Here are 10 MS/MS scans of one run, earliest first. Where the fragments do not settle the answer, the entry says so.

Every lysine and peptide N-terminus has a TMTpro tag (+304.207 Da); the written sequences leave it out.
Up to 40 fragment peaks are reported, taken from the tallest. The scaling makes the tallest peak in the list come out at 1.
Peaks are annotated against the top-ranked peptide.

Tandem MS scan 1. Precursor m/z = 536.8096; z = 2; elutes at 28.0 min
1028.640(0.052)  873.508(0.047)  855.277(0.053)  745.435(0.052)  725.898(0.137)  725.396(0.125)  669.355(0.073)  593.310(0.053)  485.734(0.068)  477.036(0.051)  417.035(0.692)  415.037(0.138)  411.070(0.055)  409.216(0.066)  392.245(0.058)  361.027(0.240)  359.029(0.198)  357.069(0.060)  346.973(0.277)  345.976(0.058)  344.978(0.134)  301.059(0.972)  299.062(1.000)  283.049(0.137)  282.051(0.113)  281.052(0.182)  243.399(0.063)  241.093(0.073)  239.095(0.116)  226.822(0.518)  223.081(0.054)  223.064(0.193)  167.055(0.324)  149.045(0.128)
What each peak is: none made
Plausible peptides: unknown

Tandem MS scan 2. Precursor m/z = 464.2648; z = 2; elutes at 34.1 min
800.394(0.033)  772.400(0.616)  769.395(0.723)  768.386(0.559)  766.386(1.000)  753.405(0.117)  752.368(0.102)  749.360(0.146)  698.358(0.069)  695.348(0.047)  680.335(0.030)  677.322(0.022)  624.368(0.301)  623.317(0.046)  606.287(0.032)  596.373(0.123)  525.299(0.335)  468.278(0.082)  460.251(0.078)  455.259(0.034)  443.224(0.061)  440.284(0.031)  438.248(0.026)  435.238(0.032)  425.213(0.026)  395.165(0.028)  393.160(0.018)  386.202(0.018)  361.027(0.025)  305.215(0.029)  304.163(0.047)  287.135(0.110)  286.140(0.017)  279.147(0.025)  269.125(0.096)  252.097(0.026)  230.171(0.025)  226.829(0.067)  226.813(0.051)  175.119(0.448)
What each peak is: none made
Plausible peptides: unknown

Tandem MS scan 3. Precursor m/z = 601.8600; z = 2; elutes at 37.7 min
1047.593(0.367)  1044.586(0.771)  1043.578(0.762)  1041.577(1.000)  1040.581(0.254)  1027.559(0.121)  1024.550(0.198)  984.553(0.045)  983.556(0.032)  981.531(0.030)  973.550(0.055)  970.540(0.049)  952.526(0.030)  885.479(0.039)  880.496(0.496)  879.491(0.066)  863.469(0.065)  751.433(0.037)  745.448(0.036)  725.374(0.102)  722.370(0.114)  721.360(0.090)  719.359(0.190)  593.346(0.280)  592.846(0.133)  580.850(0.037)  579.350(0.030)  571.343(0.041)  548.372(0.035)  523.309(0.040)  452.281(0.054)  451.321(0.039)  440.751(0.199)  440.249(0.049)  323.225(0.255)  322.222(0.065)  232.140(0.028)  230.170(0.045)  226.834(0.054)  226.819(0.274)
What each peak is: none made
Plausible peptides: unidentified

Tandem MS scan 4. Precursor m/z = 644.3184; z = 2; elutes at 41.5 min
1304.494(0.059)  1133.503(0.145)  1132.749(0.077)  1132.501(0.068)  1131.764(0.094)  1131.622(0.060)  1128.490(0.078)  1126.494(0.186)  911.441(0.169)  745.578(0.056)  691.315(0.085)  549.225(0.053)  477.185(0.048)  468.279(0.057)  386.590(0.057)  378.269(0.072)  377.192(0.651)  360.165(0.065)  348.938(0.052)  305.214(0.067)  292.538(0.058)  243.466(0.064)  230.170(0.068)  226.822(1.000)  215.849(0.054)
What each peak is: none made
Plausible peptides: unassigned

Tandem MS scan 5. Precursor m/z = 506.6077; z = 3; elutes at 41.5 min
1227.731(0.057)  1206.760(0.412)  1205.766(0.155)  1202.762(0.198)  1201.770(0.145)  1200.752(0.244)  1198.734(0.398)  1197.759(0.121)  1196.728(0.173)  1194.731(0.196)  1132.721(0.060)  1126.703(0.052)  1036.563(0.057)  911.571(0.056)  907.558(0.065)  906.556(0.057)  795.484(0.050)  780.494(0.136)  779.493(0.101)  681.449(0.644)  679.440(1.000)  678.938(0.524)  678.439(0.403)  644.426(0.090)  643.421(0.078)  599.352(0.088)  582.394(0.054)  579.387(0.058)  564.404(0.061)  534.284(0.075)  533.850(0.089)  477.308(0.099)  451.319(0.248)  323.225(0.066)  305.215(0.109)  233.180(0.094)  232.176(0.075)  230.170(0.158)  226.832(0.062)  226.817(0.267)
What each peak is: none made
Plausible peptides: not identified

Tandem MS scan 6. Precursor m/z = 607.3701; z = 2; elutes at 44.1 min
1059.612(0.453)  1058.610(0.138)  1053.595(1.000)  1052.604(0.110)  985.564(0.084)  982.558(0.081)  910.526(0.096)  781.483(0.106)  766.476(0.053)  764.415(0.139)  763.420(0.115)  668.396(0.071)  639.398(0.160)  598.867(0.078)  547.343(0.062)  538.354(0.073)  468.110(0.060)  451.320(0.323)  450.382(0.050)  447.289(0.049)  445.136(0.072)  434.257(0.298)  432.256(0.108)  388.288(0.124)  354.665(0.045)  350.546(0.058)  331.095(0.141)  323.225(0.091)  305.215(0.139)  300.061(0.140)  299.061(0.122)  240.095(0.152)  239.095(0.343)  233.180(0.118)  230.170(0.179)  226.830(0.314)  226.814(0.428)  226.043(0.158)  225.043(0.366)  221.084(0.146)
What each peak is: none made
Plausible peptides: no reliable match

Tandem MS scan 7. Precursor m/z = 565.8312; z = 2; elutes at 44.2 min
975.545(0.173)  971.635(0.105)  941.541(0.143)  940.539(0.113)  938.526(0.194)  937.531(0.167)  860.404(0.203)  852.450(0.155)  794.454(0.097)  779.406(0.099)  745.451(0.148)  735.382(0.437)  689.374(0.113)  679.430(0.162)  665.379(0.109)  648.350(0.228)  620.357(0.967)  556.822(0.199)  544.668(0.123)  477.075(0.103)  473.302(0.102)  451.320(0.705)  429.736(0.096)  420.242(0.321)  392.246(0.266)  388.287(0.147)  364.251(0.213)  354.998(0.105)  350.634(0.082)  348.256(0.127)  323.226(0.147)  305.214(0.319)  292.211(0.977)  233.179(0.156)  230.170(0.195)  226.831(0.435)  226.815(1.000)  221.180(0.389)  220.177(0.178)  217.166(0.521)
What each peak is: none made
Plausible peptides: no peptide assigned

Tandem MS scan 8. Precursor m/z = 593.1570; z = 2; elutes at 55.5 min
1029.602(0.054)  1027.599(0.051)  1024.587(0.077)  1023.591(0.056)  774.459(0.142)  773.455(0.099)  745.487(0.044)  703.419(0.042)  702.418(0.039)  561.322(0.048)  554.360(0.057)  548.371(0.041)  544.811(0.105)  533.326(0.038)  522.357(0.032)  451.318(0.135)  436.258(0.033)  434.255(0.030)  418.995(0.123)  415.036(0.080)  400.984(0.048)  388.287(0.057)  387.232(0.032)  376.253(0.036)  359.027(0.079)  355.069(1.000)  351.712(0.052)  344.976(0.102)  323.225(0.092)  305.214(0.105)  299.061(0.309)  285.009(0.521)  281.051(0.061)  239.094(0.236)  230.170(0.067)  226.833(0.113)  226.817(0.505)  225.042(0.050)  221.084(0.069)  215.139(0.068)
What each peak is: none made
Plausible peptides: no peptide assigned

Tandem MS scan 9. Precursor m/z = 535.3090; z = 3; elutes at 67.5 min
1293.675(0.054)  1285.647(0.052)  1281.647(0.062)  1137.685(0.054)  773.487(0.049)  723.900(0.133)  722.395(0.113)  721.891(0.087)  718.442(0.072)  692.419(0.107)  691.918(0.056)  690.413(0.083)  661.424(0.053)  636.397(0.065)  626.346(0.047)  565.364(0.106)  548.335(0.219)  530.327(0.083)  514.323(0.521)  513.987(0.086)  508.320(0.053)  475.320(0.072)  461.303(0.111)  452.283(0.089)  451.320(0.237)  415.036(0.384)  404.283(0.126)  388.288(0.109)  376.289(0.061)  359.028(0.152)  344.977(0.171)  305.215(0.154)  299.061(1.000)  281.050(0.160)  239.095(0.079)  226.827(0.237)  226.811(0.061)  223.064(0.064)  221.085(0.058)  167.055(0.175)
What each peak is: none made
Plausible peptides: unidentified

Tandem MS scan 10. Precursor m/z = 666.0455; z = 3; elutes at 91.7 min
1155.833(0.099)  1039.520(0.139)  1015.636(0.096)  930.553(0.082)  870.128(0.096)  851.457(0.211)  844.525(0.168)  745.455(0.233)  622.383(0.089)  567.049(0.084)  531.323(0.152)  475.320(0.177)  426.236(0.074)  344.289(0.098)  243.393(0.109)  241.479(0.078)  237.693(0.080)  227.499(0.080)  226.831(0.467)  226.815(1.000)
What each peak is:
  531.323 y5
  745.455 y7
  844.525 y8
  475.320 b2
  622.383 b3
  851.457 b5
  1039.520 b7
Plausible peptides:
1. VAFNDMGIVTLATLAR (prob. 0.90)

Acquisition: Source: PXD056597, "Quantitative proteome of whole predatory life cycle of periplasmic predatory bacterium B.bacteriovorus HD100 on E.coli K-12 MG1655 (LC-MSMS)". The sample is from Bdellovibrio bacteriovorus HD100. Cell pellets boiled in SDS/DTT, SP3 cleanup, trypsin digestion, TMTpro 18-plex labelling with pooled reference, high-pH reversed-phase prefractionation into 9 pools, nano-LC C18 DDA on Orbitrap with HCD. Sample conditions: strain: HD100 and K-12 MG1655; material: cell pellet; genotype: wild type; medium: Ca/HEPES buffer. Protease used: trypsin. Instrument used: Orbitrap Fusion Lumos.